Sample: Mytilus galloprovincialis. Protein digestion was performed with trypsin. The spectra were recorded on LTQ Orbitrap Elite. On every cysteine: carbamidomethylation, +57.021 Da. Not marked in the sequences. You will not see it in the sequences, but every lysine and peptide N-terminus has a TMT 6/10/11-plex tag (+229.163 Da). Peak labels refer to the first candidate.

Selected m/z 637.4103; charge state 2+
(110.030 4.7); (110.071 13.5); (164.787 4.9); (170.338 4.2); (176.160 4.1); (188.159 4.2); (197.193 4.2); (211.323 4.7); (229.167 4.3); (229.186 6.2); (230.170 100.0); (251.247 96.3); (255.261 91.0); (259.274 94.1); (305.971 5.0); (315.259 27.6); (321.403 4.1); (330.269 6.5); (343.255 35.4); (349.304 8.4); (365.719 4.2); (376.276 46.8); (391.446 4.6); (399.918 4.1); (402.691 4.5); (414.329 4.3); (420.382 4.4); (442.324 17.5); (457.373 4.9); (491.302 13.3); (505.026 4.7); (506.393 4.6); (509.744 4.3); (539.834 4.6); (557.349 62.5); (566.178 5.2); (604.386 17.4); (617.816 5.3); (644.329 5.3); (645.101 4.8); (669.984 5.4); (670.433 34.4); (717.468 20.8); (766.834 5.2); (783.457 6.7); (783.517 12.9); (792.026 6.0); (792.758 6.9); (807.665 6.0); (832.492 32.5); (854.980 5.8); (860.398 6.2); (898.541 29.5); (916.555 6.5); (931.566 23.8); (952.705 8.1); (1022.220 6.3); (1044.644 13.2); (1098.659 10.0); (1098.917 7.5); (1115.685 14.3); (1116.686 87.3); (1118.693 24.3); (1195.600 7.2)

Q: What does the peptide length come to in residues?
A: 7 residues.

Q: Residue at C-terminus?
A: Lysine (K)

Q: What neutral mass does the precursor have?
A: 1272.806 Da, calculated as (m/z − 1.00728) × 2.

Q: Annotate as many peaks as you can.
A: 376.28 is y1, 491.30 is y2, 604.39 is y3, 717.47 is y4, 832.49 is y5, 931.57 is y6, 343.26 is b1, 442.32 is b2, 557.35 is b3, 670.43 is b4, 783.52 is b5, 898.54 is b6, 315.26 is a1, 414.33 is a2, 230.17 is intact tag

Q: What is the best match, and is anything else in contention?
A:
1. LVDLLDK (98%)

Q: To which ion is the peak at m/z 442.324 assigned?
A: Ion b2 is the peak at m/z 442.324: the first 2 residues (LV), charge 1+.